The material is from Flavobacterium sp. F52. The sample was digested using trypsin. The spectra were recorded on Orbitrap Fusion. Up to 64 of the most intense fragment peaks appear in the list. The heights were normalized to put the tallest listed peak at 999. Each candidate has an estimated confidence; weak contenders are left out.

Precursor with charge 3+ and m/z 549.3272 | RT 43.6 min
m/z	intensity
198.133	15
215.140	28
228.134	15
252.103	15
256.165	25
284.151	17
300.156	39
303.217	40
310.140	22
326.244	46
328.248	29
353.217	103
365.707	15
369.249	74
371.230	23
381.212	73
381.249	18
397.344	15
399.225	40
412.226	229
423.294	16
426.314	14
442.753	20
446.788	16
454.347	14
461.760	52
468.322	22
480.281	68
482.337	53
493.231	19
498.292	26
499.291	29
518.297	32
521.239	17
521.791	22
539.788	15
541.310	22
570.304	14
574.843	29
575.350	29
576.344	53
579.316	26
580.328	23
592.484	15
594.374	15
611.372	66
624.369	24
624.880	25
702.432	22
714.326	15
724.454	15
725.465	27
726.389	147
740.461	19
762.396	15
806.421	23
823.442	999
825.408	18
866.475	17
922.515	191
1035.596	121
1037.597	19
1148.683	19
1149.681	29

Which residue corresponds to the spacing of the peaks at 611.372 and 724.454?
The spacing of 113.082 matches leucine or isoleucine (L/I), whose residue mass is 113.084.

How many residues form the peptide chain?
It contains 14 residues.

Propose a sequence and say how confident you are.
ELGVVIIVPFFEKR
Estimated confidence: 0.99

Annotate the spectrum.
215.140 is a2; 256.165 is GVV internal; 300.156 is b3; 303.217 is y2; 326.244 is VII internal; 369.249 is LGVV internal; 371.230 is a4; 381.212 is b4-18; 399.225 is b4; 412.226 is y6(2+); 423.294 is IIVP internal; 461.760 is y7(2+); 480.281 is b5-18; 498.292 is b5; 518.297 is y8(2+); 521.239 is PFFE internal; 574.843 is y9(2+); 579.316 is y4; 611.372 is b6; 624.369 is y10(2+); 702.432 is y12(2+); 724.454 is b7; 726.389 is y5; 806.421 is y6-17; 823.442 is y6; 922.515 is y7; 1035.596 is y8; 1148.683 is y9